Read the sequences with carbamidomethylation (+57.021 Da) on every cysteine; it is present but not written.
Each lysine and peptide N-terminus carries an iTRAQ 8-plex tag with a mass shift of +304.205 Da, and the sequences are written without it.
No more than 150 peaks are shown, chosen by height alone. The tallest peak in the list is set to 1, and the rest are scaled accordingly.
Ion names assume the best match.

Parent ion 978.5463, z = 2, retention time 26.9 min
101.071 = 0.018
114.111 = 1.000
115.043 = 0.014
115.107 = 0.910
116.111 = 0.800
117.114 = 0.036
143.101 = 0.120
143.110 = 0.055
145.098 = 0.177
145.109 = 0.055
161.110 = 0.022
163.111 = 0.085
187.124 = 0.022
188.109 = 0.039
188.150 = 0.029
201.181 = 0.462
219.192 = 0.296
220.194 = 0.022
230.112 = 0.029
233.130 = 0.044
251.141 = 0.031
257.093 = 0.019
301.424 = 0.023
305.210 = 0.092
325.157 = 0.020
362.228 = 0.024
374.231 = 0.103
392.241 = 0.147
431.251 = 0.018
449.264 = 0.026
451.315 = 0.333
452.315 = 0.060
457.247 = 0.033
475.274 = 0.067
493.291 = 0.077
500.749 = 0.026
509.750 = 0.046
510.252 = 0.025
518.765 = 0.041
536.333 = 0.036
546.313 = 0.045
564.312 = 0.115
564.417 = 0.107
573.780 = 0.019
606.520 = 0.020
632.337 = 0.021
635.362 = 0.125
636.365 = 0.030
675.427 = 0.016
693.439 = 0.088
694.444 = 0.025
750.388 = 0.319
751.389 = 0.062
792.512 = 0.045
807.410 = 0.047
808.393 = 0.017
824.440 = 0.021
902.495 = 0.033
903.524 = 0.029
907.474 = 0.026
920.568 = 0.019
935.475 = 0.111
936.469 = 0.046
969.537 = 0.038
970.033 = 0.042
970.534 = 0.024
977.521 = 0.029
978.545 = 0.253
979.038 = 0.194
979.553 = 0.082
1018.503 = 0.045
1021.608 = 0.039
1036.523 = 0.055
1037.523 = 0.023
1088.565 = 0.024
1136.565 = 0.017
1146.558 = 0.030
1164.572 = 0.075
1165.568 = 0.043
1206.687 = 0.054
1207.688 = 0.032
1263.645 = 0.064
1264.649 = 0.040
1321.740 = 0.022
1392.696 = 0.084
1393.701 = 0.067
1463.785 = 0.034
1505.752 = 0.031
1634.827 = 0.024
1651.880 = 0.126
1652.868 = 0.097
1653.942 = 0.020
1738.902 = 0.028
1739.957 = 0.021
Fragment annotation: 114.111 -> reporter; 115.107 -> reporter; 116.111 -> reporter; 451.315 -> y1; 750.388 -> b5; 978.545 -> prec^2; 392.241 -> b1; 635.362 -> b4; 935.475 -> b7; 305.210 -> intact tag; 693.439 -> y3; 1392.696 -> b11; 493.291 -> b2; 1164.572 -> b9; 475.274 -> b2-H2O; 1393.701 -> b11 isotope; 1263.645 -> b10; 751.389 -> b5 isotope; 452.315 -> y1 isotope; 1036.523 -> b8; 1206.687 -> y8; 807.410 -> b6; 546.313 -> b3-H2O; 792.512 -> y4; 1018.503 -> b8-H2O; 1165.568 -> b9 isotope; 970.033 -> prec-H2O^2 isotope; 1264.649 -> b10 isotope; 1021.608 -> y6; 969.537 -> prec-H2O^2; 536.333 -> a3; 117.114 -> reporter; 1463.785 -> y11; 1207.688 -> y8 isotope; 1505.752 -> b12; 1146.558 -> b9-H2O; 636.365 -> b4 isotope; 230.112 -> int. QT; 903.524 -> y5-NH3; 907.474 -> a7; 694.444 -> y3 isotope; 970.534 -> prec-H2O^2 2nd isotope; 1037.523 -> b8 isotope; 1321.740 -> y9; 920.568 -> y5; 101.071 -> imm. Q; 675.427 -> y3-H2O
Candidate peptides: {"STAADGQTQVEIK": "99%"}
Molecular formula: C69[13C]14H142N22[15N]2O29
Precursor error: -0.2 ppm
Intensity explained: 66%
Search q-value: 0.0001
Precursor neutral mass: 1955.078 Da
Order taken from the database: none

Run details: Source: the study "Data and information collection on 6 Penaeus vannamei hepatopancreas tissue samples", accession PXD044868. Sample from Penaeus vannamei. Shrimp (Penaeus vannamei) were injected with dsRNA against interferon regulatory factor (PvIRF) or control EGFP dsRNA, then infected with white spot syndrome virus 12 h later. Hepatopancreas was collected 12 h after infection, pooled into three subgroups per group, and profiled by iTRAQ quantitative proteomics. Sample details: material: hepatopancreas; treatment: white spot syndrome virus infection; time: 12 h post infection. Enzyme: trypsin. Run on Q Exactive HF.